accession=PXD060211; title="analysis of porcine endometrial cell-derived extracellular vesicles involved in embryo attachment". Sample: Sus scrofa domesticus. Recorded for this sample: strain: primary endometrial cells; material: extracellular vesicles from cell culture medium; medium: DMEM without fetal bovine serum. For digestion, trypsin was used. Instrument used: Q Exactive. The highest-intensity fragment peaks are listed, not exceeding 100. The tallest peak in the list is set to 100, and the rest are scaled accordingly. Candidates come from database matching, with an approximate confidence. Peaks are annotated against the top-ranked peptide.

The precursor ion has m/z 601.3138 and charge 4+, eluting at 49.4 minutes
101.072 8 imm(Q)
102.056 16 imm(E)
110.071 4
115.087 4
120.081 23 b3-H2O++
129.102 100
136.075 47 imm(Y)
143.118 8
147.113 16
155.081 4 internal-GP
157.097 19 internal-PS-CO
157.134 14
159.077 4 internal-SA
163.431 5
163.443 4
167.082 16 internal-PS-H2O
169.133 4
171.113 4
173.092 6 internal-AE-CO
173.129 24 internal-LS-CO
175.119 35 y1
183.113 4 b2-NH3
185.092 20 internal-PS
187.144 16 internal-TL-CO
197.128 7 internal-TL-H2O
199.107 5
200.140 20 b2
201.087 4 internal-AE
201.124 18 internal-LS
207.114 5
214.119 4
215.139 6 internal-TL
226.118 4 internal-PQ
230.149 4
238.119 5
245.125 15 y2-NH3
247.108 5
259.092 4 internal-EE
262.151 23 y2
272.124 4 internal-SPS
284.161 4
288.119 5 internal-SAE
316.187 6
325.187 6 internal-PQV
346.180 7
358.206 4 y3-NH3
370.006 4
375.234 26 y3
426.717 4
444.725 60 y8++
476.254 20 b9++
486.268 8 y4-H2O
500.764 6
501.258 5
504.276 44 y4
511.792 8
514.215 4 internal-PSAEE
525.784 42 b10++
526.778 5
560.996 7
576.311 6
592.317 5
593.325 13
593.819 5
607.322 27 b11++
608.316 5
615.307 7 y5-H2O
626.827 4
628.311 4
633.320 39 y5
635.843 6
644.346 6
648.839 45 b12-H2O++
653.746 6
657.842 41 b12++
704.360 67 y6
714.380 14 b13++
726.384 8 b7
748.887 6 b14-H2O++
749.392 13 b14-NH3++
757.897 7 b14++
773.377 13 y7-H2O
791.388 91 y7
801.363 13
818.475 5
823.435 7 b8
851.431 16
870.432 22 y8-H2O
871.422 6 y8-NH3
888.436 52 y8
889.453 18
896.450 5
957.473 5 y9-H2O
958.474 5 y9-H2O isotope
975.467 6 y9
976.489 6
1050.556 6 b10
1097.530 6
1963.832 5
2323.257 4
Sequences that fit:
  AKGPSREPQVYTLSPSAEELSR - 0.99
Modifications: none
Formula: C103H168N30O36
Error: +1.0 ppm
Explained intensity: 73%
Backbone bonds with an ion: 16 of 21
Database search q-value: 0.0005
Precursor neutral mass: 2401.226 Da
Order taken from the database: A1-K2, G3-E7